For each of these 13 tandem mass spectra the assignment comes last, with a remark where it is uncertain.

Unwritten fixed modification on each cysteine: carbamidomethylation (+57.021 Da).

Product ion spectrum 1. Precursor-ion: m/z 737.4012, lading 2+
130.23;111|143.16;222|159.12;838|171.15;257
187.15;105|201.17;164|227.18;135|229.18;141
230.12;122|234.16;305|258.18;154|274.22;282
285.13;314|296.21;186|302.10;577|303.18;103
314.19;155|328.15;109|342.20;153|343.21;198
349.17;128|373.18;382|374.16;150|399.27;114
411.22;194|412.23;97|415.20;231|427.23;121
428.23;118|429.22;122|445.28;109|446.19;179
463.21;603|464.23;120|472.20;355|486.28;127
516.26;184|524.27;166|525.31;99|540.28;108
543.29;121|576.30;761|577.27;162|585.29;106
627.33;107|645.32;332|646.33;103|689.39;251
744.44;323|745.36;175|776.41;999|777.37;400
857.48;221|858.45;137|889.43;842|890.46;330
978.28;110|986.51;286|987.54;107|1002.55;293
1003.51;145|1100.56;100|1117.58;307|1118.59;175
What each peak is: y7 at 776.41; y8 at 889.43; imm. W at 159.12; y5 at 576.30; y4 at 463.21; y7 isotope at 777.37; b4 at 472.20; y8 isotope at 890.46; y10 at 1117.58; y2 at 234.16; y9 at 1002.55; b2 at 171.15; y6 at 689.39; a2 at 143.16; y4-NH3 at 446.19; y10 isotope at 1118.59; y5 isotope at 577.27; y9 isotope at 1003.51; y3 at 349.17; y4 isotope at 464.23; y8²⁺ or y4-H2O at 445.28; b5 at 585.29; y10-NH3 at 1100.56
Interpretation: VAWDILSIINDSK, probability 0.99

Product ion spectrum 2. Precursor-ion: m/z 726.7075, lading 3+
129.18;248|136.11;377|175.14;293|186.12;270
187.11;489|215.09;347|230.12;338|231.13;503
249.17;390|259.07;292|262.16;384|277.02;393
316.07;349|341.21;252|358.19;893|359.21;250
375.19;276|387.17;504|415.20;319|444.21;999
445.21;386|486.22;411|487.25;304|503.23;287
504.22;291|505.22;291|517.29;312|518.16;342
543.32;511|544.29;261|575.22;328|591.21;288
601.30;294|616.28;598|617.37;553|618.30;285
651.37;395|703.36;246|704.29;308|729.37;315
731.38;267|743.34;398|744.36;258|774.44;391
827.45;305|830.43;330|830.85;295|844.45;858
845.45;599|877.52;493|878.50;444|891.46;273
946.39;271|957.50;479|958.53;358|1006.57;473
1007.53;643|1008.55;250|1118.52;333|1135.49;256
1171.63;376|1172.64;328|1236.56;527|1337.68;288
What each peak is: y3 at 358.19; y8 at 844.45; b9 or b19-H2O²⁺ at 1007.53; y8 isotope at 845.45; y5 at 543.32; y9 at 957.50; y4 at 486.22; y7 at 743.34; b2 at 277.02; a2 at 249.17; y11 at 1171.63; y9 isotope at 958.53; y11 isotope at 1172.64; b2-H2O at 259.07; b9²⁺ at 504.22; b5-H2O at 591.21; y3-NH3 at 341.21; y3 isotope at 359.21
Interpretation: EFQGM(ox)VEAVDVLTSLGKPNK, probability 0.90

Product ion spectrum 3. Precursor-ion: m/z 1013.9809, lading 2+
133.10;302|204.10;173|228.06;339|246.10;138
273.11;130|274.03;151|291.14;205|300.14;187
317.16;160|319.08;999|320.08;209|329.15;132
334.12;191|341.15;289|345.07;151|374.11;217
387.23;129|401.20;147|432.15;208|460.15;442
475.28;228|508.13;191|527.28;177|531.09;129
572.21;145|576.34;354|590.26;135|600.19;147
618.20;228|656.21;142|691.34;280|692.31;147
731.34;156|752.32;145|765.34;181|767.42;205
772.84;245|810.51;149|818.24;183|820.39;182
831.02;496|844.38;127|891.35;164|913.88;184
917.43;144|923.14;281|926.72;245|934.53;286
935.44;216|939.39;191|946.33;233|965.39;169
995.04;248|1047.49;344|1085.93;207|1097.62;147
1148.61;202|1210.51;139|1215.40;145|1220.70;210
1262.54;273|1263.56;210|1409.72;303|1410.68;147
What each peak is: b3 at 319.08; y6 at 576.34; y10 at 1047.49; y13 at 1409.72; y9 at 934.53; y7 at 691.34; y12 at 1262.54; b5 at 618.20; y5 at 475.28; y4 at 374.11; y9 isotope at 935.44; y12 isotope at 1263.56; b4 at 432.15; a3 at 291.14; y11 at 1148.61; y3-NH3 at 300.14; y8 at 820.39; b6 at 765.34; y2 at 204.10; y3 at 317.16; b5-H2O at 600.19; y13 isotope at 1410.68; y7 isotope at 692.31; y9-NH3 at 917.43; a5 at 590.26
Interpretation: TGCIWFNTINEDTTGIGK, probability 0.99

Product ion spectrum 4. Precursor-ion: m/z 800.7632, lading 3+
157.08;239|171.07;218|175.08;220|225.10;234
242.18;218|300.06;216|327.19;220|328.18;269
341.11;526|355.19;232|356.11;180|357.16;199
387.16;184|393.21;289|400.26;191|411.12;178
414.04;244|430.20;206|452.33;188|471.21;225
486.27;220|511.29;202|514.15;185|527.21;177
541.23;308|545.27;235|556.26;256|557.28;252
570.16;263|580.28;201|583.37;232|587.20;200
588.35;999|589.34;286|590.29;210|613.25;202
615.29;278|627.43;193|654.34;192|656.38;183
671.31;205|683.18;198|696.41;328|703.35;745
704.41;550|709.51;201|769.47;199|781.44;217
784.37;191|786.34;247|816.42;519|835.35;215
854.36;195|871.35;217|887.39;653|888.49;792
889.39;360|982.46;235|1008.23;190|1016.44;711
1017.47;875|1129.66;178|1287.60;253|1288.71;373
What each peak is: y5 at 588.35; y6 at 703.35; y9 at 1016.44; y8 at 887.39; y7 at 816.42; y5 isotope at 589.34; y12 at 1287.60; y1-H2O or b3²⁺ at 157.08; b9-H2O at 982.46; b2-NH3 at 225.10; a4 at 471.21; y1 at 175.08; b2 at 242.18; b8 at 871.35; b6 at 671.31; b8-NH3 at 854.36; b12-H2O²⁺ at 627.43; b7 at 784.37; y10 at 1129.66
Interpretation: LQAWTAISEIGTIEALDSLVNR, probability 0.99

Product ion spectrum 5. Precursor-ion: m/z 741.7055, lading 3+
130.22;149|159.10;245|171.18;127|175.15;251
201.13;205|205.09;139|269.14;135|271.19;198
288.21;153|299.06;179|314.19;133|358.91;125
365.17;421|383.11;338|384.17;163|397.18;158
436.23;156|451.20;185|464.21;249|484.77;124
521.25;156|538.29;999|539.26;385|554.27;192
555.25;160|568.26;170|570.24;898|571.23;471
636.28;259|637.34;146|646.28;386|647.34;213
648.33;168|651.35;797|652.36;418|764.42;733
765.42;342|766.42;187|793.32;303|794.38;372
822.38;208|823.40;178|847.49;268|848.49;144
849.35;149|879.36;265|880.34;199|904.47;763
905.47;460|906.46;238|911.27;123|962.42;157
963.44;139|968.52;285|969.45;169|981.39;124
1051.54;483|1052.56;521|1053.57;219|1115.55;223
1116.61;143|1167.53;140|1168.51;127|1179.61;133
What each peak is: y4 at 538.29; y5 at 651.35; y6 at 764.42; b3 at 365.17; y5 isotope at 652.36; y4 isotope at 539.26; y13²⁺ at 794.38; y6 isotope at 765.42; y8 at 968.52; b8 at 879.36; b6 at 636.28; y1 at 175.15; b4 at 464.21; imm. W at 159.10; y9 at 1115.55; b7 at 822.38; y2-NH3 at 271.19; y3 at 451.20; y8 isotope at 969.45; b9-H2O at 962.42; a4 at 436.23; b5 at 521.25; y2 at 288.21; y9 isotope at 1116.61; y8²⁺ at 484.77
Interpretation: LNHVGDWGTQFGM(ox)LISYLR, probability 0.99

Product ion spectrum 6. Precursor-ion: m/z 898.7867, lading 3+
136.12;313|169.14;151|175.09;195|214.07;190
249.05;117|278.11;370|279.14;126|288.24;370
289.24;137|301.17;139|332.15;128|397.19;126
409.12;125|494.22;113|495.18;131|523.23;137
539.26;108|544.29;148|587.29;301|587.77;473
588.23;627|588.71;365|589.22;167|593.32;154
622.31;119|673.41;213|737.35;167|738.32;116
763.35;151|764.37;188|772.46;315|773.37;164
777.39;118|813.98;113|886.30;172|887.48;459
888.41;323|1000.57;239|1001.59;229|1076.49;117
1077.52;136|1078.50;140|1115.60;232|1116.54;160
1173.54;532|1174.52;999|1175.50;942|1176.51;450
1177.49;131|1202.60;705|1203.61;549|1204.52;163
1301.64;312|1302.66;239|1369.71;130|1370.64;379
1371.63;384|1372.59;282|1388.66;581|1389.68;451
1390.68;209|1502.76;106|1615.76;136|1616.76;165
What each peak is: y10 at 1202.60; y12 at 1388.66; y10 isotope at 1203.61; y7 at 887.48; y12 isotope at 1389.68; y7 isotope at 888.41; y6 at 772.46; y11 at 1301.64; y8 at 1000.57; y11 isotope at 1302.66; y9 at 1115.60; y5 at 673.41; y1 at 175.09; b6 at 737.35; y14 isotope at 1616.76; y6 isotope at 773.37; y9 isotope at 1116.54; y4 at 544.29; y14 at 1615.76; b3 at 409.12; b20²⁺ at 1076.49; b2 at 249.05; y14³⁺ at 539.26
Interpretation: TM(ox)CTNLGVSVNLSVSDIDVEQIKR, probability 0.99

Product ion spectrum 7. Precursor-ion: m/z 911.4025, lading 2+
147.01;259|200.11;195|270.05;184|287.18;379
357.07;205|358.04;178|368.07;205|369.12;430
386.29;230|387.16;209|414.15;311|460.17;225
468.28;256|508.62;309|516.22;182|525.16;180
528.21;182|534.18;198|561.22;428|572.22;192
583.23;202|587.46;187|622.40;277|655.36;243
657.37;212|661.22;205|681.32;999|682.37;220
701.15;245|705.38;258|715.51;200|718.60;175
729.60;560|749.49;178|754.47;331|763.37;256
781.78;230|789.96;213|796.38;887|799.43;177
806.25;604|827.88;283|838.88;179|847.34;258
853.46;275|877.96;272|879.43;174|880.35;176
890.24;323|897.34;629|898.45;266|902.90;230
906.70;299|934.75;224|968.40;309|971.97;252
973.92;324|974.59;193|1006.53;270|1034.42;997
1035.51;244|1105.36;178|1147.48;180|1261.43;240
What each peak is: y6 at 681.32; y9 at 1034.42; y7 at 796.38; y8 at 897.34; b5 at 561.22; b4 at 414.15; y8 isotope at 898.45; y9 isotope at 1035.51; y4-NH3 at 460.17; y6 isotope at 682.37; y5 at 534.18; y5-H2O at 516.22; y10 at 1147.48; y8-NH3 at 880.35; y8-H2O at 879.43
Interpretation: (pyro)-QGMNFGGLHTDFGNSTR, probability 0.99

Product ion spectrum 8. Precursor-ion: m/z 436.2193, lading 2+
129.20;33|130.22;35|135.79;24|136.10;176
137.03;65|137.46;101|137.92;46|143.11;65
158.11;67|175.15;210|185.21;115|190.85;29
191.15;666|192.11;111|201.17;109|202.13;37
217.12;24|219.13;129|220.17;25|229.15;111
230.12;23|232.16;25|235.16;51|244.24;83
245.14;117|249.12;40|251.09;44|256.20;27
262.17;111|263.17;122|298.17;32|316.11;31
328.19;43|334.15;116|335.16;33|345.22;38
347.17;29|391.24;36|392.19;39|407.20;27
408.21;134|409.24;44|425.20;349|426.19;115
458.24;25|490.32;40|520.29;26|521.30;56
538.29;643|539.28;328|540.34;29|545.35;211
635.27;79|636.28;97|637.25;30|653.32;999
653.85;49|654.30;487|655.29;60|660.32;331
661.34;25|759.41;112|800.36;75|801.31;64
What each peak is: y5 at 653.32; a2 at 191.15; y4 at 538.29; y3 at 425.20; y1 at 175.15; imm. Y at 136.10; y3-NH3 at 408.21; b2 at 219.13; y2-NH3 at 245.14; b3 at 334.15; y3 isotope at 426.19; y2 at 262.17; b2-H2O at 201.17; y5-NH3 at 636.28; y2-H2O at 244.24; y5-H2O at 635.27; y6 at 800.36; y1-NH3 at 158.11; y4-NH3 at 521.30; y3-NH3 isotope at 409.24; b3-H2O at 316.11; y5-NH3 isotope at 637.25; y3-H2O at 407.20; y4-H2O at 520.29
Interpretation: AFDLYSR, probability 0.50; else AFDIYSR, probability 0.50

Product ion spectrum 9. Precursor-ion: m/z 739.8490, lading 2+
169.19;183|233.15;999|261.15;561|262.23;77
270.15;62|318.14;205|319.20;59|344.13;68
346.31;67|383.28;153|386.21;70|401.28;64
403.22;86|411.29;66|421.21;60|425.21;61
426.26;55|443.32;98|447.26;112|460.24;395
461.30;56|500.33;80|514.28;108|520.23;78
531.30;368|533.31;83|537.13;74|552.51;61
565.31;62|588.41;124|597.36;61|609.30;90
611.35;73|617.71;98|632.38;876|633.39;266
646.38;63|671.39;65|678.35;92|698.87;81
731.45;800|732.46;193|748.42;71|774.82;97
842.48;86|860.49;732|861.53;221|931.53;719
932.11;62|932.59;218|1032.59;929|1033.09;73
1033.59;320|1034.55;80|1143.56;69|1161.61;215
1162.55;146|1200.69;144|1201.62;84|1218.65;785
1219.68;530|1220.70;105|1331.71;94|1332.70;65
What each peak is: a2 at 233.15; y12 at 1032.59; y8 at 632.38; y9 at 731.45; y14 at 1218.65; y10 at 860.49; y11 at 931.53; b2 at 261.15; y14 isotope at 1219.68; y6 at 460.24; y7 at 531.30; y8 isotope at 633.39; y10 isotope at 861.53; y13 at 1161.61; b3 at 318.14; y9 isotope at 732.46; y13 isotope at 1162.55; y14-H2O at 1200.69; b4 at 447.26; y7-NH3 at 514.28; y6-NH3 at 443.32; y15 at 1331.71; y5 at 403.22; y10-H2O at 842.48; a5 at 520.23; b7 at 748.42; y5-NH3 at 386.21; y13-H2O at 1143.56; y4 at 346.31; y15 isotope at 1332.70; y6 isotope at 461.30
Interpretation: M(ox)LGETAEVTAGGGGGR, probability 0.99

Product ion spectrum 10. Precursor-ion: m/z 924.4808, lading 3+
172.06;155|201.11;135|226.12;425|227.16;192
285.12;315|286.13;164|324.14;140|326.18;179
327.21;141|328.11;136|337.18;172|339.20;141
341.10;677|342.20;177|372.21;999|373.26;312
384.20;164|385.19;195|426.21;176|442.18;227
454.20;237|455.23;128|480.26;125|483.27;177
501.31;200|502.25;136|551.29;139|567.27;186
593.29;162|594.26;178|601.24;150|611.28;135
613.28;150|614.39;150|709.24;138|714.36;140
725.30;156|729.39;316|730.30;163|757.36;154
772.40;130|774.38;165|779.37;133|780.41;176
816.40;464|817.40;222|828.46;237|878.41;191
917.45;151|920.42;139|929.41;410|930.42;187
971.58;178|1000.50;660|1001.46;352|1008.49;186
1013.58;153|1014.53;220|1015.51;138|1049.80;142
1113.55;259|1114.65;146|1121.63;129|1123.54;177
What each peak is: y3 at 372.21; y9 at 1000.50; y7 at 816.40; y8 at 929.41; y9 isotope at 1001.46; y6 at 729.39; b3 at 285.12; y3 isotope at 373.26; y10 at 1113.55; y7 isotope at 817.40; y4 at 501.31; y8 isotope at 930.42; b6-NH3 at 594.26; y4-H2O at 483.27; b7 at 774.38; b4 at 384.20; y6 isotope at 730.30; b6-H2O at 593.29; b2 at 172.06; b7-NH3 at 757.36; b8-NH3 at 917.45; y10 isotope at 1114.65; b6 at 611.28; b5-NH3 at 480.26
Interpretation: GNIVLNYCGITPQDLIAISDLEPQK, probability 0.99

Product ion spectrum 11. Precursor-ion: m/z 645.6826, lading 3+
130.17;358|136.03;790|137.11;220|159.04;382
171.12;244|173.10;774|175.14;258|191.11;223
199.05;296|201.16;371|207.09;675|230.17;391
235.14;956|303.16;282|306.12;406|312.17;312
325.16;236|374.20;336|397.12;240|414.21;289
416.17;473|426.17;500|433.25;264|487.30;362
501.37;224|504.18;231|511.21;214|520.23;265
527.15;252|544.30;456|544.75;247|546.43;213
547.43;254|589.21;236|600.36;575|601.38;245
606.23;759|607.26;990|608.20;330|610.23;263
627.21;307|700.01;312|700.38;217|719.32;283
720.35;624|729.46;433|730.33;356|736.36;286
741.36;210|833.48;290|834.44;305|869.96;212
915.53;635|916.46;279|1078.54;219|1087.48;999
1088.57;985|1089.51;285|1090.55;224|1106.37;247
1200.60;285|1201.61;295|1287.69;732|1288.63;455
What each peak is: y9 at 1087.48; b2 at 235.14; imm. Y at 136.03; y11 at 1287.69; a2 at 207.09; y7 at 915.53; y5 at 600.36; y3 at 416.17; y11 isotope at 1288.63; y6 at 729.46; b3 at 306.12; imm. W at 159.04; y4 at 487.30; y10 at 1200.60; y2 at 303.16; y7 isotope at 916.46; b5 at 520.23; y1 at 175.14; y9²⁺ at 544.75; y5 isotope at 601.38; b10²⁺ at 511.21
Interpretation: YAALTQSLGDWELALKR, probability 0.99

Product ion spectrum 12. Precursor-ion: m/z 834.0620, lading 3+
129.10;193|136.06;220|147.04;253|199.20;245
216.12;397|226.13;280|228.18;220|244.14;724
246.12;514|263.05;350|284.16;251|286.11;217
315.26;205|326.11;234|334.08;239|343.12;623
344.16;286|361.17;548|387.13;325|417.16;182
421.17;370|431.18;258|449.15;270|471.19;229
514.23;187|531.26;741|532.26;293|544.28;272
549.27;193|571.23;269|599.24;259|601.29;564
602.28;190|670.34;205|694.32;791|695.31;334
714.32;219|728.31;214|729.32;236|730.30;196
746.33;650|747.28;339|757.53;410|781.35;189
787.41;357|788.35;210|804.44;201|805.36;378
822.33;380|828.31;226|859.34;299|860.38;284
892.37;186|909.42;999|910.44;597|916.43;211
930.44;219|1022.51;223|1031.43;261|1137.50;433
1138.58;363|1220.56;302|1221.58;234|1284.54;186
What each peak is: y8 at 909.42; y6 at 694.32; y5 at 531.26; b2 at 244.14; b6 at 746.33; b3 at 343.12; y8 isotope at 910.44; y3 at 361.17; y2 at 246.12; y10 at 1137.50; a2 at 216.12; y7 at 822.33; y7-NH3 at 805.36; y10 isotope at 1138.58; b14-H2O²⁺ at 787.41; b6 isotope at 747.28; y6 isotope at 695.31; b7 at 859.34; y5 isotope at 532.26; a5 at 571.23; b5 at 599.24; y1 at 147.04; b6-NH3 at 729.32; b3-NH3 at 326.11; b4 at 471.19; prec-H2O³⁺ at 828.31; y9 at 1022.51; imm. Y at 136.06; y2-H2O at 228.18; b8 at 930.44; b6-H2O at 728.31; y7-H2O at 804.44; y1-H2O at 129.10; y5-NH3 at 514.23; y8-NH3 at 892.37; y11 at 1284.54
Interpretation: NEVQQM(ox)LAQSAM(ox)DLSQYGIDVK, probability 0.99

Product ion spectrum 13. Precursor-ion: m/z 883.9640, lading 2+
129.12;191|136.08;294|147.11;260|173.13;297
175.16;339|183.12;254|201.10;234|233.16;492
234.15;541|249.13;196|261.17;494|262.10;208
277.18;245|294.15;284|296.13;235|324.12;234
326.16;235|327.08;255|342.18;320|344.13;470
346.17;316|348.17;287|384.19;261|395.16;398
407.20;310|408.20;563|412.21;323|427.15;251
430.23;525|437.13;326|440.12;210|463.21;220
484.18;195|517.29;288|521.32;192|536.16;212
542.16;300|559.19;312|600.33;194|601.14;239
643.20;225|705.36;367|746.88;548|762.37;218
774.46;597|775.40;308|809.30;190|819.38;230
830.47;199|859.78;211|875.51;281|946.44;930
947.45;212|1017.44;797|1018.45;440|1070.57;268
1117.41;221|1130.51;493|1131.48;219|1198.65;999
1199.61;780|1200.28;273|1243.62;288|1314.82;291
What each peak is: b3 at 408.20; b2 at 261.17; a2 at 233.16; y6 at 705.36; y10²⁺ at 559.19; y3 at 407.20; y4-H2O at 517.29; y2 at 294.15; y8 at 875.51; y1 at 147.11; y2-NH3 at 277.18; y10 at 1117.41; b4 at 521.32; y1-H2O at 129.12
Interpretation: M(ox)LM(ox)LENQGLAVQLFK, probability 0.99

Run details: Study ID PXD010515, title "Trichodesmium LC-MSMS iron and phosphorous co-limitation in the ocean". Organism: Trichodesmium erythraeum IMS101. Experimental condition: strain: IMS101. The enzyme used for digestion was trypsin. Instrument for these spectra: Orbitrap Fusion. Fragments were measured at unit resolution, so match them within 0.5 m/z.